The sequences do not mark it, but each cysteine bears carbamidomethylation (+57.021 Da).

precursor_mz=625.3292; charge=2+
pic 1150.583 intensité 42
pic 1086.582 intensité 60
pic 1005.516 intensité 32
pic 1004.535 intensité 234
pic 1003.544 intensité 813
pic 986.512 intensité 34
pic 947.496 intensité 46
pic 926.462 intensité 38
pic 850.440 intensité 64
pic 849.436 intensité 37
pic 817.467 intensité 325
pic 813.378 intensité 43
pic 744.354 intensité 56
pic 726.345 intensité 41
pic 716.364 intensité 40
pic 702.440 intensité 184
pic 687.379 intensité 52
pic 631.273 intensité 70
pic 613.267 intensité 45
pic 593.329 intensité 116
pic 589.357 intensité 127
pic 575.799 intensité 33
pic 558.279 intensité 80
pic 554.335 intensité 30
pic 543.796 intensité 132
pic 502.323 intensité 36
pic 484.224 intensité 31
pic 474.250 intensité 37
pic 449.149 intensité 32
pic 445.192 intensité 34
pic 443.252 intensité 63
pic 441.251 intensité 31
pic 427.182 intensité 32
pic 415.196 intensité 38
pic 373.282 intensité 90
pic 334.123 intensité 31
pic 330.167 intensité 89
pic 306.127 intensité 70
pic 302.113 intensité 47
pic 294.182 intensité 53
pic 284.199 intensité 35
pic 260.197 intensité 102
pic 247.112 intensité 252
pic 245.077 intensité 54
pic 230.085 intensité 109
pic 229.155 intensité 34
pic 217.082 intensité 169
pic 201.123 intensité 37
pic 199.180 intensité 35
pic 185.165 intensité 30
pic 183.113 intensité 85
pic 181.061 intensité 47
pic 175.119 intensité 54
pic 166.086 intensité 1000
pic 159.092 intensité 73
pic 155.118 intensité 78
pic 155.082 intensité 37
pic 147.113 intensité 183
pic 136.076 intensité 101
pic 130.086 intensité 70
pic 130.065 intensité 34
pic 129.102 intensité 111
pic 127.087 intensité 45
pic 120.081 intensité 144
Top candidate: VM[Oxidation]WDLSELLK - 99%
Elemental formula: C57H92N12O17S
Error: +1.1 ppm
Matched intensity: 51%
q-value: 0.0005
Interpreted peaks:
129.102 y1-H2O
130.086 y1-NH3
147.113 y1
159.092 imm. W
183.113 b2-CH4SO
247.112 b2
260.197 y2
330.167 internal LSE
373.282 y3
415.196 internal WDL
443.252 internal LSEL
445.192 internal DLSE
449.149 internal M[Oxidation]WD
484.224 b4-CH4SO
502.323 y4
543.796 y9-CH4SO²⁺
575.799 y9²⁺
589.357 y5
593.329 p-CH4SO²⁺
702.440 y6
813.378 b7-CH4SO
817.467 y7
926.462 b8-CH4SO
986.512 y8-NH3
1003.544 y8
1086.582 y9-CH4SO
1150.583 y9

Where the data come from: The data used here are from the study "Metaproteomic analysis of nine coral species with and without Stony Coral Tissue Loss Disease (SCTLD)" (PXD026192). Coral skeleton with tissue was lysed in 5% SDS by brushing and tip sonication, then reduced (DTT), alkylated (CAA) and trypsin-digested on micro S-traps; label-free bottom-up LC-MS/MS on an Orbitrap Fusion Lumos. Recorded for this sample: organism: Meandrina meandrites; material: coral nubbin (tissue with skeleton). Proteolysis: trypsin. The spectra were recorded on Orbitrap Fusion Lumos.